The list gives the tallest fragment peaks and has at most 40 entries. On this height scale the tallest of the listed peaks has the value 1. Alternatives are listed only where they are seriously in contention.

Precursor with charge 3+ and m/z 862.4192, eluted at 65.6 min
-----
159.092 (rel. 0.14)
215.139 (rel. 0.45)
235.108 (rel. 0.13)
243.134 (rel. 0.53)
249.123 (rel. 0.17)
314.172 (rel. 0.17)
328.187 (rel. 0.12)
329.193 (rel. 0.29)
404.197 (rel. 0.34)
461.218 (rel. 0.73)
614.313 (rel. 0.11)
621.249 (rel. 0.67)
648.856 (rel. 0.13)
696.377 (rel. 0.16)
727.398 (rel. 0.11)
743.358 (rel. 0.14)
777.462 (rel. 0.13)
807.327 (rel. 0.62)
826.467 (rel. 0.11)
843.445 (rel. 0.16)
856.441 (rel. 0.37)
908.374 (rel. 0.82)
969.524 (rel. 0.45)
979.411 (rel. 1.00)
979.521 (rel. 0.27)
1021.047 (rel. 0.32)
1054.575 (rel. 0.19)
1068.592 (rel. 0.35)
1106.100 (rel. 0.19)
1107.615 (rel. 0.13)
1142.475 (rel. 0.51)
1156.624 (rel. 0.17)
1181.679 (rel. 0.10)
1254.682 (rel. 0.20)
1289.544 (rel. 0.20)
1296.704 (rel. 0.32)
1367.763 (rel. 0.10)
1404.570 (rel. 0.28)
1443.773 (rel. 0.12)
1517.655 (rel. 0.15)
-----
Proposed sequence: IEAADDKLIVLDFYATWC(cam)GPC(cam)K [99%]
Mods: carbamidomethylation on C18 and carbamidomethylation on C21
Elemental formula: C117H177N27O35S2
Theoretical neutral mass: 2584.2342 Da
Matched intensity: 76%
Backbone bonds with an ion: 15 of 21
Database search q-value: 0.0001
Protein match: Thioredoxin-1 (dhd, P47938)
Protein's organism: Drosophila melanogaster
Stretches of unproven order: I1-E2, A4-K7, P20-K22
Labelled peaks: 404.197 y3; 461.218 y4; 621.249 y5; 807.327 y6; 908.374 y7; 979.411 y8; 1142.475 y9; 1289.544 y10; 1404.570 y11; 1517.655 y12; 243.134 b2; 314.172 b3; 743.358 b7; 856.441 b8; 969.524 b9; 1068.592 b10; 1181.679 b11; 1296.704 b12; 648.856 b12²⁺; 1443.773 b13; 215.139 a2; 235.108 int. YA; 328.187 int. VLD; 159.092 imm(W)

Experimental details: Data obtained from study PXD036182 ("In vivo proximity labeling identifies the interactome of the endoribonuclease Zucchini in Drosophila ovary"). The sample derives from Drosophila melanogaster. Enzymatic digestion was performed using trypsin. Mass spectrometer: Orbitrap Eclipse. Fragmentation method: HCD.